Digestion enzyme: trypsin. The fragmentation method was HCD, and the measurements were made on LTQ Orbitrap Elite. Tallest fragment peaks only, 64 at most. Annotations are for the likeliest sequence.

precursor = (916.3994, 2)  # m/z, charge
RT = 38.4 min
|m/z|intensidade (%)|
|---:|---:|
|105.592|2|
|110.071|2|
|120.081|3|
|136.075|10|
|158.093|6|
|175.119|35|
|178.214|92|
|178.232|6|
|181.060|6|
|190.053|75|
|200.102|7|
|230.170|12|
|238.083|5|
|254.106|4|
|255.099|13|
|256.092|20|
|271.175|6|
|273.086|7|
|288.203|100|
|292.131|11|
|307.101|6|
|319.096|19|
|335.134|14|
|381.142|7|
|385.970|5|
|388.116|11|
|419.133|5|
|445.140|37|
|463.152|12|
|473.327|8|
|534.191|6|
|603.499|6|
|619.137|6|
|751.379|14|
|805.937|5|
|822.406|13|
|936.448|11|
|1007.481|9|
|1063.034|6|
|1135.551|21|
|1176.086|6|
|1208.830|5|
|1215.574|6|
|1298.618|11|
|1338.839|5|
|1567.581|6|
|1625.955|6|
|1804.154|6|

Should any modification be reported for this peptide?
Yes, report acetylation on the N-terminus and oxidation on M1.

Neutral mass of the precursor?
1830.784 Da, found by subtracting 1.00728 from the m/z and multiplying the difference by 2.

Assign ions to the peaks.
175.119 y1
288.203 y2
751.379 y7
822.406 y8
936.448 y9
1007.481 y10
1135.551 y12
1298.618 y13
190.053 b1
319.096 b2
463.152 b4
534.191 b5
158.093 y1-NH3
271.175 y2-NH3
255.099 b2-CH4SO
388.116 b3-H2O
445.140 b4-H2O
200.102 GAA internal
292.131 GAY internal
120.081 immonium F
136.075 immonium Y

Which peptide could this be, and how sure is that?
[Acetyl]-M[Oxidation]ESGAYGAANAGGSFDLR
Confidence in the match: 99%

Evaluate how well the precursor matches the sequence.
The expected m/z is 916.3994, making the error 0.0 ppm.